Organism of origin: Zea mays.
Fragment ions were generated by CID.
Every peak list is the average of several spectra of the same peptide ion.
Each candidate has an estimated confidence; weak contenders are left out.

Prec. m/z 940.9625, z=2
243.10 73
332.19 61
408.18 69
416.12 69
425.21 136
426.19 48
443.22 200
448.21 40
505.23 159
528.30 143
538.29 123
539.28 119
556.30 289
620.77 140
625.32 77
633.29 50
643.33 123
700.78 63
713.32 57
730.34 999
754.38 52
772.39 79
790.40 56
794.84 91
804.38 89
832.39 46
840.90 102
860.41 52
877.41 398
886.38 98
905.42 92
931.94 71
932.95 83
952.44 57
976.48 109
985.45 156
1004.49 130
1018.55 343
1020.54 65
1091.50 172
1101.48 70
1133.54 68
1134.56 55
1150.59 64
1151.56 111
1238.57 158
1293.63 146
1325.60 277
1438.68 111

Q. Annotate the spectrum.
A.
448.21  y3 +WDK
505.23  y4 +G
633.29  y5 +Q
730.34  y6 +P
877.41  y7 +F
976.48  y8 +V
1091.50  y9 +D
1238.57  y10 +F
1325.60  y11 +S
1438.68  y12 +I
840.90  y15++ +GGQ
443.22  b5
556.30  b6 +I
643.33  b7 +S
790.40  b8 +F
905.42  b9 +D
1004.49  b10 +V
1151.56  b11 +F
713.32  y6-NH3
832.39  y15-NH3++
425.21  b5-H2O
426.19  b5-NH3
538.29  b6-H2O
625.32  b7-H2O
772.39  b8-H2O
1133.54  b11-H2O
528.30  a6
931.94  precursor-H2O++
243.10  int GGQ
1134.56  b11-H2O isotope

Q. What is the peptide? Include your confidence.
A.
* SIGGQISFDVFPQGWDK, probability 0.99